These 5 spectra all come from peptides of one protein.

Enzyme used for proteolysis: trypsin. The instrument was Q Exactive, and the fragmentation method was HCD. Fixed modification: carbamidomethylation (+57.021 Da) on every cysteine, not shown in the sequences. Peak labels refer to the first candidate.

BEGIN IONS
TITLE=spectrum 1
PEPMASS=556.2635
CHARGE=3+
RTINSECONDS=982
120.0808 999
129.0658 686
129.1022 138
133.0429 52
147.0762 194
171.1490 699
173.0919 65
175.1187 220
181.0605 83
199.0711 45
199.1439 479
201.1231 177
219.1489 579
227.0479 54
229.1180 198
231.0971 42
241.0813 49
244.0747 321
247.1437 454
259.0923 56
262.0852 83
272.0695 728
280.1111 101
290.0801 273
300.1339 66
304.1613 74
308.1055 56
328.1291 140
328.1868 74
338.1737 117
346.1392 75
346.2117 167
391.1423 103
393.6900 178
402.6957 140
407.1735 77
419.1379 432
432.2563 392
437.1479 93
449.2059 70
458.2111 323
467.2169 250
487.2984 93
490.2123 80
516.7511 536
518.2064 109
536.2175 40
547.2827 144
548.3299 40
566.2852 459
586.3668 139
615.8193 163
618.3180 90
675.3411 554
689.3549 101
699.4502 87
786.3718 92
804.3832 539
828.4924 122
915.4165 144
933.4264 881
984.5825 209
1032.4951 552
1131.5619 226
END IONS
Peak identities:
ion	m/z
y1 +R	175.1187
y2 +E	304.1613
y3 +K	432.2563
y4 +D	547.2827
y5 +A	618.3180
y6 +G	675.3411
y6^2	338.1737
y7 +E	804.3832
y7^2	402.6957
y8 +E	933.4264
y8^2	467.2169
y9 +V	1032.4951
y9^2	516.7511
y10 +V	1131.5619
y10^2	566.2852
y11^2 +V	615.8193
y12^2 +F	689.3549
b2 +EC	290.0801
b3 +F	437.1479
b4 +V	536.2175
y7-H2O	786.3718
y7-H2O^2	393.6900
y8-H2O	915.4165
y8-H2O^2	458.2111
b2-H2O	272.0695
b3-H2O	419.1379
b4-H2O	518.2064
a2	262.0852
GA internal	129.0658
VV-CO internal	171.1490
VV internal	199.1439
VE-CO internal	201.1231
FV-CO internal	219.1489
VE internal	229.1180
EE-CO internal	231.0971
EE-H2O internal	241.0813
FV internal	247.1437
EE internal	259.0923
CF-CO internal	280.1111
CF internal	308.1055
VVE internal	328.1868
FVV internal	346.2117
CFV internal	407.1735
imm. F	120.0808
imm. C(cam)	133.0429
Candidate sequences:
1. ECFVVVEEGADKER - very high
Probably co-isolated: KGVEIVGVVGR, 2+, precursor 556.84. Ions: y5 487.2984, y6 586.3668, y7 699.4502, y8 828.4924, y10 984.5825

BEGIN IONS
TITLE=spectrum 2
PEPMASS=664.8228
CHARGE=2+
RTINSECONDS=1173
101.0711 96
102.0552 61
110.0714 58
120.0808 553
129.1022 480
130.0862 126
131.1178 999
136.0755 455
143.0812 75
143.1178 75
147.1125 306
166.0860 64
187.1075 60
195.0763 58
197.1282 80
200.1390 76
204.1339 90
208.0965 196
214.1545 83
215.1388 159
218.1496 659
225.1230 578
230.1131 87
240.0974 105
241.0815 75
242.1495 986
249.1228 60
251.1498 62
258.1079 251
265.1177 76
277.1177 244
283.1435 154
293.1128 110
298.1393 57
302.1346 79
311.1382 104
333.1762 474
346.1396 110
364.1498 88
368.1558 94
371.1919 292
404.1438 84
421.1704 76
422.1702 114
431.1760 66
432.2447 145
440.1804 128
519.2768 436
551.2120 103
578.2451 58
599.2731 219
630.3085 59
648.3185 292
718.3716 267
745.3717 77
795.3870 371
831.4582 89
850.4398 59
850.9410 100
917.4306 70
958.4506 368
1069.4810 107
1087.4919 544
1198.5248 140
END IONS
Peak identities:
ion	m/z
y1 +K	147.1125
y2 +A	218.1496
y3 +D	333.1762
y4 +V	432.2447
y5 +S	519.2768
y6 +E	648.3185
y7 +F	795.3870
y8 +Y	958.4506
y9 +E	1087.4919
b2 +IQ	242.1495
b3 +E	371.1919
y1-H2O	129.1022
y1-NH3	130.0862
y2-H2O	200.1390
y6-H2O	630.3085
y9-H2O	1069.4810
y10-NH3	1198.5248
y10-H2O^2	599.2731
b2-NH3	225.1230
a2	214.1545
SV internal	187.1075
QE-CO internal	230.1131
QE-H2O internal	240.0974
FE-CO internal	249.1228
QE internal	258.1079
EY-CO internal	265.1177
FE internal	277.1177
YF-CO internal	283.1435
EY internal	293.1128
SVD internal	302.1346
YF internal	311.1382
FES-H2O internal	346.1396
FES internal	364.1498
QEY internal	421.1704
EYF-H2O internal	422.1702
ESVD internal	431.1760
EYF internal	440.1804
imm. Q	101.0711
imm. E	102.0552
imm. F	120.0808
imm. Y	136.0755
Candidate sequences:
1. IQEYFESVDAK - very high

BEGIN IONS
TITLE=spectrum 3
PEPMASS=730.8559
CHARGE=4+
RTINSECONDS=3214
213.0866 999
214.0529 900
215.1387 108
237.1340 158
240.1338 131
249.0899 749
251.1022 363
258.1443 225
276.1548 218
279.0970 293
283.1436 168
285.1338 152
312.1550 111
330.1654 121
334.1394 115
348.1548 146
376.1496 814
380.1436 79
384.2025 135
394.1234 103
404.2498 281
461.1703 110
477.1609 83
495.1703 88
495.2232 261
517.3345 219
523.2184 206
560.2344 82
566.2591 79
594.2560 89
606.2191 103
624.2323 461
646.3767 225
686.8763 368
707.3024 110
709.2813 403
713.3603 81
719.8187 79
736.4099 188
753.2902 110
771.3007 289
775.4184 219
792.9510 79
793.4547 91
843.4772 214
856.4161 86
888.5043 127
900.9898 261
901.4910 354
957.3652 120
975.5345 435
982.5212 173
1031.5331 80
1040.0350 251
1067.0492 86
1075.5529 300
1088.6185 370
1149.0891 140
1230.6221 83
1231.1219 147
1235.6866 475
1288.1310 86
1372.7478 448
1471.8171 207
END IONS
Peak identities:
ion	m/z
y2 +EK	276.1548
y3 +K	404.2498
y4 +L	517.3345
y5 +E	646.3767
y6 +E	775.4184
y7 +L	888.5043
y8 +S	975.5345
y9 +I	1088.6185
y10 +F	1235.6866
y11 +H	1372.7478
y11^2	686.8763
y12 +V	1471.8171
y12^2	736.4099
y13^2 +I	792.9510
y14^2 +T	843.4772
y15^2 +D	900.9898
y16^2 +Y	982.5212
y17^2 +D	1040.0350
y18^2 +A	1075.5529
y19^2 +F	1149.0891
y20^2 +Y	1230.6221
y21^2 +D	1288.1310
b2 +TM(+15.99)	249.0899
b4 +PD	461.1703
b5 +Y	624.2323
b6 +F	771.3007
b8 +AD	957.3652
y2-H2O	258.1443
y18-NH3^2	1067.0492
b5-CH4SO	560.2344
b5-H2O	606.2191
b6-CH4SO	707.3024
b6-H2O	753.2902
PD internal	213.0866
TI internal	215.1387
VH internal	237.1340
DY-CO internal	251.1022
DY internal	279.0970
HF internal	285.1338
DTI-H2O internal	312.1550
DTI internal	330.1654
FAD internal	334.1394
PDY internal	376.1496
YDT internal	380.1436
VHF internal	384.2025
DYD internal	394.1234
DYDT internal	495.1703
PDYF internal	523.2184
PDYFA internal	594.2560
PDYFAD internal	709.2813
y13^2 M+1	793.4547
y15^2 M+1	901.4910
y20^2 M+1	1231.1219
Candidate sequences:
1. TM(+15.99)PDYFADYDTIVHFISLEELKEK - very high

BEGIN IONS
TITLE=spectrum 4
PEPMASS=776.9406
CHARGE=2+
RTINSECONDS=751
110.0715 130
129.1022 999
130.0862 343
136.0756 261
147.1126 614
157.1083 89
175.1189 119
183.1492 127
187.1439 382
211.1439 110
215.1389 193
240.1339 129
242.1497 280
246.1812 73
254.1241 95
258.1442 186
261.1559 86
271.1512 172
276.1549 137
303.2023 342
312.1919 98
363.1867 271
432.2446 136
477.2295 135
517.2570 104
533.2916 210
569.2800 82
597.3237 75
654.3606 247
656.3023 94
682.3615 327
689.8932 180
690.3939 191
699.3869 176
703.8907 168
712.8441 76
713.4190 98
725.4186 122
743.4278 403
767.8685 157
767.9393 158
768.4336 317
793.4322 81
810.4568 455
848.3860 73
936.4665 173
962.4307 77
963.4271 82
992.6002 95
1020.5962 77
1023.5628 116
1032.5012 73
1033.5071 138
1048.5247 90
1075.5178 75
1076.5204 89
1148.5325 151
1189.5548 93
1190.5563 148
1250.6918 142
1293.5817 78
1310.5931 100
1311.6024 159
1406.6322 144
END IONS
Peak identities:
ion	m/z
y1 +K	147.1126
y2 +V	246.1812
y3 +G	303.2023
y4 +E	432.2446
y5 +T	533.2916
y7 +PL	743.4278
b2 +RN	271.1512
b5 +PNS	569.2800
b6 +I	682.3615
b7 +K	810.4568
b9 +PL	1020.5962
b11 +TE	1250.6918
b12^2 +G	654.3606
b13^2 +V	703.8907
y1-H2O	129.1022
y1-NH3	130.0862
y7-H2O	725.4186
y13-H2O^2	689.8932
b2-NH3	254.1241
b7-NH3	793.4322
a9	992.6002
precursor-H2O^2	767.9393
precursor-NH3^2	768.4336
PL-CO internal	183.1492
LT-CO internal	187.1439
PL internal	211.1439
LT internal	215.1389
PLT internal	312.1919
PLTEGV internal	597.3237
y13-H2O^2 M+1	690.3939
Candidate sequences:
1. RNPNSIKPLTEGVK - high

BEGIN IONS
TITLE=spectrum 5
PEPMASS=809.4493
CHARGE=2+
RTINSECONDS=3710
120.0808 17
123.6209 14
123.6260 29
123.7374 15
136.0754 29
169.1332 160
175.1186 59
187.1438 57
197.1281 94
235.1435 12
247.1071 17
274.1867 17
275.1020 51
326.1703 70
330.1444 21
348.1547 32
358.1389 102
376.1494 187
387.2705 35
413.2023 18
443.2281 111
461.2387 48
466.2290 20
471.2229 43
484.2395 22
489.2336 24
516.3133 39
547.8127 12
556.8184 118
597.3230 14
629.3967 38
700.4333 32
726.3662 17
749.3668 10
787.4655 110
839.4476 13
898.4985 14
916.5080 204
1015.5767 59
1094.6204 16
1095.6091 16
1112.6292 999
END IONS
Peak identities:
ion	m/z
y1 +R	175.1186
y2 +V	274.1867
y3 +L	387.2705
y4 +E	516.3133
y5 +I	629.3967
y6 +A	700.4333
y7 +S	787.4655
y8 +E	916.5080
y9 +V	1015.5767
y10 +P	1112.6292
y10^2	556.8184
y8-H2O	898.4985
y10-H2O	1094.6204
y10-NH3	1095.6091
y10-H2O^2	547.8127
b2-NH3	275.1020
b3-NH3	376.1494
b4-NH3	489.2336
PV-CO internal	169.1332
PV internal	197.1281
PVE internal	326.1703
PVES internal	413.2023
PVESA internal	484.2395
PVESAI internal	597.3230
imm. Y	136.0754
Candidate sequences:
1. QYTIPVESAIELVR - very high

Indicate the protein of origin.
Meso-diaminopimelate D-dehydrogenase (ddh, A3DDX7, Acetivibrio thermocellus).

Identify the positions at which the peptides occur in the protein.
RNPNSIKPLTEGVK (42-55), IQEYFESVDAK (105-115), QYTIPVESAIELVR (177-190), ECFVVVEEGADKER (206-219), TMPDYFADYDTIVHFISLEELKEK (226-249).

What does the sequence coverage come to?
Coverage = 77/334 residues = 23%.